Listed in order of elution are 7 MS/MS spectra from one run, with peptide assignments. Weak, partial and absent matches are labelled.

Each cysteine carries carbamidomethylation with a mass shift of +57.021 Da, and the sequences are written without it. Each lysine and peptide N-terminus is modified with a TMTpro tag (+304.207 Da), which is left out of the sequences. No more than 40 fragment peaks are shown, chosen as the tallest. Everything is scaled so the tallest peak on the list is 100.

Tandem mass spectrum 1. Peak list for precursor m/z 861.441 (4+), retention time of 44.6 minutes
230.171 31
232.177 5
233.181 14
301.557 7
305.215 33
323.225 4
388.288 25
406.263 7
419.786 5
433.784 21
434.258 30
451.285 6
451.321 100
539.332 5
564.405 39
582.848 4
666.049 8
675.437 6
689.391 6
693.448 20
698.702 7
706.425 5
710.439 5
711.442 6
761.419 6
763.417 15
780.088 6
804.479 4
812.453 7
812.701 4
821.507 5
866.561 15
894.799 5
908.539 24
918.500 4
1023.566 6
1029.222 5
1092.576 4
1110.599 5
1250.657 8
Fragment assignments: cleaved tag at 305.22 | a1 at 406.26 | b2^2 at 433.78 | b1 at 434.26 | y1 at 451.32 | b4^2 at 539.33 | y2 at 564.41 | b5^2 at 582.85 | y3-H2O at 675.44 | y3 at 693.45 | b11^3 at 698.70 | y4-NH3 at 804.48 | y4 at 821.51 | b2 at 866.56 | y5 at 908.54 | y6 at 1023.57 | y7 at 1110.60 | y9-H3PO4 at 1250.66
Likeliest peptide: EKPNSGGTKS(+79.97)DS(+79.97)ASDSQEIK at M+1, probability 0.40; alternatively EKPNSGGT(+79.97)KSDS(+79.97)ASDSQEIK at M+1, probability 0.25; alternatively EKPNSGGTKS(+79.97)DSAS(+79.97)DSQEIK at M+1, probability 0.10; alternatively EKPNSGGT(+79.97)KSDSAS(+79.97)DSQEIK at M+1, probability 0.05; alternatively anything else, probability 0.20

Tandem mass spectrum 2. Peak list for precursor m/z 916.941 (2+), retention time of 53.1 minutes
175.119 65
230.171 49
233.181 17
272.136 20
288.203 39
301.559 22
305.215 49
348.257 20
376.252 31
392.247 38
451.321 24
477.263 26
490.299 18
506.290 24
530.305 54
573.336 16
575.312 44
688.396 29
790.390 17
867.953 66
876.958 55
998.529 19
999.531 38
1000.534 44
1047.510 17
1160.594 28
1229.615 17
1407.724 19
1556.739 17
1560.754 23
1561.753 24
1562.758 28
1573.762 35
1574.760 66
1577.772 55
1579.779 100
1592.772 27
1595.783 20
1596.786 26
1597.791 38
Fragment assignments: y1 at 175.12 | y2-NH3 at 272.14 | cleaved tag at 305.22 | b1 at 392.25 | b2 at 506.29 | y4 at 530.31 | b3-H3PO4 at 575.31 | b4-H3PO4 at 688.40 | y6 at 790.39
Likeliest peptide: SNS(+79.97)IQQMEQLNR at M+1, probability 0.95
Molecular formula: C65[13C]7H124N21[15N]2O28PS | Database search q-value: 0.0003 | Organism: Mus musculus

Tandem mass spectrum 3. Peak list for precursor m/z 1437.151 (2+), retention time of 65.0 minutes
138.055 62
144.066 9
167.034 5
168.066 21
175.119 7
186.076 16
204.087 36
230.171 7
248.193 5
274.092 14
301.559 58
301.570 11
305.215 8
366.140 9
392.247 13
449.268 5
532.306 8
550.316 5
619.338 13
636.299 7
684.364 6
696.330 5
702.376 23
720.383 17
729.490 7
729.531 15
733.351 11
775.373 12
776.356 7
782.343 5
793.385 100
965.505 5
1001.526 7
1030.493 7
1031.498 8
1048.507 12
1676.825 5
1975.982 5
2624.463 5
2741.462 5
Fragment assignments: y1 at 175.12 | cleaved tag at 305.22 | int. AIT(+79.97) at 366.14 | b1 at 392.25 | b2 at 449.27 | b3-H2O at 532.31 | b3 at 550.32 | b4-H3PO4 at 619.34 | y6 at 696.33 | b5-H3PO4 at 720.38 | y7-H2O at 775.37 | y7-NH3 at 776.36 | y7 at 793.39 | y10-H2O at 1030.49 | y10-H2O iso1 at 1031.50 | y10 at 1048.51
Likeliest peptide: SGTS(+79.97)TPTTPGSTAIT(+79.97)PGTPPSYSSR at M+1, probability 0.25; alternatively SGTST(+79.97)PTTPGSTAIT(+79.97)PGTPPSYSSR at M+1, probability 0.20; alternatively SGTS(+79.97)TPTT(+79.97)PGSTAITPGTPPSYSSR at M+1, probability 0.10; alternatively SGTST(+79.97)PTT(+79.97)PGSTAITPGTPPSYSSR at M+1, probability 0.05; alternatively anything else, probability 0.40

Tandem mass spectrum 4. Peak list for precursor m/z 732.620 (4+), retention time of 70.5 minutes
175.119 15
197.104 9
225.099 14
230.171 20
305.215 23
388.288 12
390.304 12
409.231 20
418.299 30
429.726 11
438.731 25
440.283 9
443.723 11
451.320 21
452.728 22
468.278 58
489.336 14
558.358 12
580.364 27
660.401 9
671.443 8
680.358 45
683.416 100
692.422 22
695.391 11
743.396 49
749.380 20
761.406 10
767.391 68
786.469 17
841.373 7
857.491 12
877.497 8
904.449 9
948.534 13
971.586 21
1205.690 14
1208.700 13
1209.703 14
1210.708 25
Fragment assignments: y1 at 175.12 | cleaved tag at 305.22 | y3 at 409.23 | a1 at 440.28 | b5-H2O^2 at 443.72 | b5^2 at 452.73 | b1 at 468.28 | b3 at 680.36 | y7-H3PO4 at 743.40 | b4-H2O at 749.38 | b4 at 767.39 | y7 at 841.37 | b5 at 904.45
Likeliest peptide: YPDSHLPTLGSKT(+79.97)PPAS(+79.97)PHR at M+1, probability 0.55; alternatively YPDSHLPTLGS(+79.97)KTPPAS(+79.97)PHR at M+1, probability 0.15; alternatively YPDSHLPT(+79.97)LGSKTPPAS(+79.97)PHR at M+1, probability 0.15

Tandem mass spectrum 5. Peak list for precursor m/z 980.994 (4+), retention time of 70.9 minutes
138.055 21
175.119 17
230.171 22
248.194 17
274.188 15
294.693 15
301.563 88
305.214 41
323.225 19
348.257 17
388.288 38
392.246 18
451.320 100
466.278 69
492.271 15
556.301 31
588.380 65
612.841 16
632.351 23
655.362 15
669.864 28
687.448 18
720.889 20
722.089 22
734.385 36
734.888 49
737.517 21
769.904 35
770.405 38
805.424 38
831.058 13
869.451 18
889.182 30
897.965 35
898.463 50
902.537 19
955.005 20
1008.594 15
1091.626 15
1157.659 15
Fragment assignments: y2^2 at 294.69 | cleaved tag at 305.21 | y1 at 451.32 | b5^2 at 492.27 | b6^2 at 556.30 | y2 at 588.38 | b7^2 at 612.84 | b8^2 at 669.86 | y3 at 687.45 | b9^2 at 734.39 | b9^2 iso1 at 734.89 | b10^2 at 769.90 | b10^2 iso1 at 770.41 | b11^2 at 805.42 | b12^2 at 869.45 | b13^2 at 897.97 | b13^2 iso1 at 898.46 | y5 at 902.54 | y8 at 1157.66
Likeliest peptide: RQQHEQLNEAAQGILTGPGDM(+15.99)S(+79.97)PSASQVHK at M+2, probability 0.55; alternatively RQQHEQLNEAAQGILT(+79.97)GPGDM(+15.99)SPSASQVHK at M+2, probability 0.30
Organism: Mus musculus

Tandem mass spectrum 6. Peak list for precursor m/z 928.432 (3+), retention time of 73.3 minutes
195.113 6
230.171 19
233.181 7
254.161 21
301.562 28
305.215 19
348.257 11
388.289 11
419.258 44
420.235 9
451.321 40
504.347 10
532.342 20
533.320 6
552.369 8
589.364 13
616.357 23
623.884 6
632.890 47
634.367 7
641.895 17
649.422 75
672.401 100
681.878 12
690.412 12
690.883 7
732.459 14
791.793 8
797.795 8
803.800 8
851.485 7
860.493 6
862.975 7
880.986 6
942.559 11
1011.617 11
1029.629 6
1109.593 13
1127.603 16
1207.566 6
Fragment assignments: int. PR at 254.16 | cleaved tag at 305.22 | b1 at 419.26 | y1 at 451.32 | a2 at 504.35 | b2 at 532.34 | y2 at 552.37 | b3 at 589.36 | y9-H3PO4^2 at 641.90 | y3 at 649.42 | b4-H2O at 672.40 | y9-H2O^2 at 681.88 | b4 at 690.41 | y9^2 at 690.88 | y4-H3PO4 at 732.46 | y7-H3PO4 at 1029.63 | y7-H2O at 1109.59 | y7 at 1127.60
Likeliest peptide: NLGTPT(+79.97)S(+79.97)ST(+79.97)PRPSIT(+79.97)PTK, probability 0.25; alternatively NLGTPTS(+79.97)S(+79.97)T(+79.97)PRPSIT(+79.97)PTK, probability 0.15; alternatively NLGTPT(+79.97)SS(+79.97)T(+79.97)PRPSIT(+79.97)PTK, probability 0.15; alternatively NLGT(+79.97)PTS(+79.97)ST(+79.97)PRPSIT(+79.97)PTK, probability 0.15; alternatively anything else, probability 0.30

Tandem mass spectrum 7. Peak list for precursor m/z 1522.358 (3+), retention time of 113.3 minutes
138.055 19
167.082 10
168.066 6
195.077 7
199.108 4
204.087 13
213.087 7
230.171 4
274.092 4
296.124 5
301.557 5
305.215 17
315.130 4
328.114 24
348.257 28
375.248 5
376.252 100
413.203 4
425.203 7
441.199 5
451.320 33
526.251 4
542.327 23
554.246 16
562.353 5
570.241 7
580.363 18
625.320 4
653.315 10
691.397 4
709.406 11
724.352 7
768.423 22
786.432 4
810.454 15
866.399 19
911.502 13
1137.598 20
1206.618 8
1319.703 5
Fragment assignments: int. PT at 199.11 | int. PD at 213.09 | cleaved tag at 305.22 | int. AQD at 315.13 | int. PDD at 328.11 | a1 at 348.26 | b1 at 376.25 | int. EPPT at 425.20 | int. PDDL at 441.20 | y1 at 451.32 | b3-H3PO4 at 542.33 | int. PPTEE at 554.25 | y2-H2O at 562.35 | int. PDDLE at 570.24 | y2 at 580.36 | int. PPTEEV at 653.32 | y3-H2O at 691.40 | y3 at 709.41 | b5-H3PO4 at 768.42 | y4 at 810.45 | b5 at 866.40 | y5 at 911.50 | y7 at 1137.60 | y8-H3PO4 at 1206.62 | y9-H3PO4 at 1319.70
Likeliest peptide: APS(+79.97)PEPPTEEVAAETNSTPDDLEAQDALS(+79.97)PETTEEK at M+1, probability 0.90
Molecular formula: C174[13C]14H299N41[15N]4O81P2 | Organism: Mus musculus

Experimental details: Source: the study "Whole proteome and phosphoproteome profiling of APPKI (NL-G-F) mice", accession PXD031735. Biological source: Mus musculus. Experimental condition: material: brain. Digestion was done with trypsin. These are HCD spectra acquired on Q Exactive HF.